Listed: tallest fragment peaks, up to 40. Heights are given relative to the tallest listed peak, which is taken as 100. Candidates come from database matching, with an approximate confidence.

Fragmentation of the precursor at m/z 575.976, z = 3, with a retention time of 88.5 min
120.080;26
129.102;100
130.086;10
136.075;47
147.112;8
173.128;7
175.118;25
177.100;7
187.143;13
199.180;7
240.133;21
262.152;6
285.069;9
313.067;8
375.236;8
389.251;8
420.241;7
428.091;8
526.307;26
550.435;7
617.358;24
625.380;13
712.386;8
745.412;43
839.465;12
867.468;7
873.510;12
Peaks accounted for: 175.12 -> y1; 262.15 -> y2; 375.24 -> y3; 617.36 -> y5; 745.41 -> y6; 873.51 -> y7; 240.13 -> b2
Call: (pyro)-QKNADEALKQEILSR
ID confidence: almost certain
Elemental formula: C73H124N22O26
Calculated monoisotopic mass: 1724.9057 Da
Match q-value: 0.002
Source protein: Uncharacterized protein YGR130C (YGR130C, P53278)

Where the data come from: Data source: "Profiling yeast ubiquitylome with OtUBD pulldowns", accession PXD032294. The sample was sourced from Saccharomyces cerevisiae. Recorded for this sample: material: whole cell lysate, affinity pulldown eluate; medium: YPD; time: mid-exponential phase. Proteins were digested with trypsin. The instrument used was Q Exactive.